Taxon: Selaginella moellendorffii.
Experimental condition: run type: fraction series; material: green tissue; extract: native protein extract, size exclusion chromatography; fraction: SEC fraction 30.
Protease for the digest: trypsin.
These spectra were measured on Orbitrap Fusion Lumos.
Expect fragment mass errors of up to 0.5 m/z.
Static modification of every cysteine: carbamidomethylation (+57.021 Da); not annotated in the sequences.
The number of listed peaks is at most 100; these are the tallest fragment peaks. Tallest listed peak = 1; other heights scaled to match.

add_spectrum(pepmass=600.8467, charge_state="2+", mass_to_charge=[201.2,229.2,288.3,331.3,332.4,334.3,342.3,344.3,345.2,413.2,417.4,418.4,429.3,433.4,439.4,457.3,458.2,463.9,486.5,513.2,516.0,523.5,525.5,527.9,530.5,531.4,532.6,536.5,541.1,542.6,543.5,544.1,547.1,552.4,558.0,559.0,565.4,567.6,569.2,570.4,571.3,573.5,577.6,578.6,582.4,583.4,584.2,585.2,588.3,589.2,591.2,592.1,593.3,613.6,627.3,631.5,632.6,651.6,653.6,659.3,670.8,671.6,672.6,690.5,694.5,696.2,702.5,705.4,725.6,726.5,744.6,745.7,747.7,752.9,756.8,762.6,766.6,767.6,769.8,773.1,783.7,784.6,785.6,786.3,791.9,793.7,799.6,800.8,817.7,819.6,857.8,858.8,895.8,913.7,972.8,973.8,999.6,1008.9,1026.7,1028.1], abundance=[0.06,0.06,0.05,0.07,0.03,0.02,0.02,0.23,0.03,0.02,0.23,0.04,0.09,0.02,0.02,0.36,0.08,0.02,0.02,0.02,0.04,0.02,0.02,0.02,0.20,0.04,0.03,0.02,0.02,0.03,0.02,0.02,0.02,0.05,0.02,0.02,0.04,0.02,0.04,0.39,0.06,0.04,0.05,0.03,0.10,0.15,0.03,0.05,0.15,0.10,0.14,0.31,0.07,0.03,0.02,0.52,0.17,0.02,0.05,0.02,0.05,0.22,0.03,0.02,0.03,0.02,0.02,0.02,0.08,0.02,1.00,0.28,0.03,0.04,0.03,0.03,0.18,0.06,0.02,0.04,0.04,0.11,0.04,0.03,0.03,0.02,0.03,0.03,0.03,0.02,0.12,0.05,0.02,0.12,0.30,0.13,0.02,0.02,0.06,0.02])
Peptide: DLDIITLELR
Chance of being right: 0.99
Competing matches: -
Calculated monoisotopic mass: 1199.6762 Da
Precursor error: +2.2 ppm
Backbone bonds with an ion: 8 of 9
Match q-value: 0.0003
Protein: Obg-like ATPase 1 (SELMODRAFT_158442, D8SQ90)
Location: 149-158
Protein's organism: Selaginella moellendorffii
Peak assignments: 201.2 is a2 | 229.2 is b2 | 288.3 is y2 | 344.3 is b3 | 417.4 is y3 | 418.4 is y3 isotope | 429.3 is a4 | 457.3 is b4 | 458.2 is b4 isotope | 530.5 is y4 | 531.4 is y4 isotope | 552.4 is b5-H2O | 570.4 is b5 | 571.3 is b5 isotope | 592.1 is p-H2O(2+) | 613.6 is y5-H2O | 631.5 is y5 | 632.6 is y5 isotope | 671.6 is b6 | 672.6 is b6 isotope | 744.6 is y6 | 745.7 is y6 isotope | 766.6 is b7-H2O | 767.6 is b7-H2O isotope | 784.6 is b7 | 785.6 is b7 isotope | 857.8 is y7 | 858.8 is y7 isotope | 913.7 is b8 | 972.8 is y8 | 973.8 is y8 isotope | 1026.7 is b9